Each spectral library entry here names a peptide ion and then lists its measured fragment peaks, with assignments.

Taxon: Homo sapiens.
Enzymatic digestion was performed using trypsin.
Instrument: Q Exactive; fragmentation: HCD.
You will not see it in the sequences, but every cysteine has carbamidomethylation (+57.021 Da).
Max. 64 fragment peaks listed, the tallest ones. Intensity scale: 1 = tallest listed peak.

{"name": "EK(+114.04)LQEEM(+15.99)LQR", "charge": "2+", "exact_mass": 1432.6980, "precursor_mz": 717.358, "data": [[110.945,0.052],[129.103,0.112],[141.103,0.140],[175.119,0.565,"y1"],[218.601,0.062],[218.612,0.156],[222.124,0.054],[240.134,0.234],[242.150,0.076,"int LQ"],[243.146,0.057],[253.130,0.079],[258.146,0.273],[269.161,0.093],[271.140,0.379],[297.156,0.453],[302.410,0.083],[303.178,0.269,"y2"],[309.157,0.106],[311.209,0.077],[315.167,0.328],[319.141,0.048],[326.183,0.118],[335.207,0.051],[353.220,0.086],[354.178,1.000,"b2-H2O"],[356.229,0.143,"int K(+114.04)L"],[366.215,0.068],[372.189,0.289,"b2"],[382.245,0.050],[384.225,0.080],[410.240,0.102],[416.262,0.231,"y3"],[439.268,0.218],[465.211,0.081],[467.263,0.270,"b3-H2O"],[484.290,0.060,"int K(+114.04)LQ"],[485.273,0.244,"b3"],[499.300,0.236,"y4-CH4SO"],[563.299,0.211,"y4"],[578.294,0.063],[595.321,0.077,"b4-H2O"],[595.815,0.051],[619.334,0.108],[628.344,0.265,"y5-CH4SO"],[642.820,0.062],[651.332,0.128],[667.840,0.046],[676.355,0.071],[692.342,0.346,"y5"],[692.405,0.045],[708.351,0.068,"prec-H2O 2+"],[757.386,0.461,"y6-CH4SO"],[821.384,0.554,"y6"],[867.434,0.090],[868.422,0.153],[885.445,0.584,"y7-CH4SO"],[931.434,0.132,"y7-H2O"],[932.418,0.176,"y7-NH3"],[949.444,0.552,"y7"],[963.491,0.052],[998.529,0.728,"y8-CH4SO"],[1027.489,0.057],[1045.502,0.056,"y8-NH3"],[1062.528,0.610,"y8"]]}
Chance of being right: 99%

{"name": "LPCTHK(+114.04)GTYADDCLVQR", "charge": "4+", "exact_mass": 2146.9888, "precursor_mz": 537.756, "data": [[101.072,0.031,"imm(Q)"],[110.072,0.206,"imm(H)"],[115.051,0.046],[115.087,0.041],[116.017,0.131],[116.071,0.040],[120.081,0.076],[129.103,0.114],[130.087,0.047],[133.044,0.282,"imm(C(cam))"],[133.061,0.068],[136.076,0.181,"imm(Y)"],[143.118,0.032],[147.113,0.080],[158.093,0.048,"y1-NH3"],[159.113,0.094],[167.056,0.055],[173.129,0.039],[175.119,0.388,"y1"],[183.150,0.073,"a2"],[185.056,0.038],[185.165,0.065],[187.108,0.052],[187.144,0.038],[189.160,0.036],[199.181,0.031],[201.627,0.056,"y3 2+"],[207.113,0.050],[211.144,0.067,"b2"],[218.126,0.102],[228.135,0.080,"int VQ"],[246.127,0.061],[257.140,0.046],[258.091,0.051,"int PC"],[269.125,0.043],[285.135,0.042],[286.152,0.146,"y2-NH3"],[299.062,0.167],[301.059,0.123],[303.178,0.429,"y2"],[385.219,0.041,"y3-NH3"],[402.247,1.000,"y3"],[417.035,0.076],[457.310,0.087],[486.880,0.050],[491.887,0.031,"b12 3+"],[496.198,0.034,"int PCTH"],[515.332,0.402,"y4"],[516.241,0.040],[530.236,0.056],[565.757,0.041],[622.302,0.043,"b10 2+"],[623.271,0.062],[671.778,0.045],[675.362,0.102,"y5"],[679.814,0.084,"b11 2+"],[680.783,0.098],[728.320,0.031,"b12-H2O 2+"],[728.825,0.033,"b12-H2O 2+ isotope"],[737.328,0.073,"b12 2+"],[745.846,0.045],[771.839,0.045],[817.344,0.040,"b13 2+"],[889.462,0.034]]}
Chance of being right: 99%